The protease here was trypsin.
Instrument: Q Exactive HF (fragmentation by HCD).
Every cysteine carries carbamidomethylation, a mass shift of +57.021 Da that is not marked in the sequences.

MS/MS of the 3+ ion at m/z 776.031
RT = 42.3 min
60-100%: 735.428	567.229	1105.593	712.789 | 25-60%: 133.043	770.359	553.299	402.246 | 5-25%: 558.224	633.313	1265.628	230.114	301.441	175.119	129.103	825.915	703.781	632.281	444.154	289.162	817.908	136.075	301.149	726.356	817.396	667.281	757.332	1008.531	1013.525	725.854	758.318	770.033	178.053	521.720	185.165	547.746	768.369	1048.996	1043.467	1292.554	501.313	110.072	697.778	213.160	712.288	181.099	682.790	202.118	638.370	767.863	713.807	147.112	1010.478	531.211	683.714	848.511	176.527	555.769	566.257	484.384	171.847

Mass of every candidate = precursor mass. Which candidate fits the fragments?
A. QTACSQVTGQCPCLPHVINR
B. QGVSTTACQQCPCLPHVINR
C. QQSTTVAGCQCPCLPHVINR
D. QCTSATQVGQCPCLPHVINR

QTACSQVTGQCPCLPHVINR, candidate A. How many b and y ions match? 17 for A, 12 for B, 12 for C and 13 for D.

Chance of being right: 99%
Marked peaks: y1 175.119, y2 289.162, y3 402.246, y4 501.313, y5 638.370, y6 735.428, y7 848.511, y8 1008.531, y9 1105.593, y9²⁺ 553.299, y10 1265.628, y10²⁺ 633.313, y12²⁺ 725.854, y14²⁺ 825.915, y18²⁺ 1048.996, b2 230.114, b3 301.149, y13-NH3²⁺ 767.863, y14-NH3²⁺ 817.396, b4-NH3 444.154, b7-H2O 757.332, b7-NH3 758.318, b10-H2O 1043.467, b18-H2O²⁺ 1010.478, a2 202.118, precursor-H2O³⁺ 770.033, precursor-NH3³⁺ 770.359, internal VI-CO 185.165, internal VI 213.160, Imm-H 110.072, Imm-C(cam) 133.043, y12²⁺ 13C 726.356, y13-NH3²⁺ 13C 768.369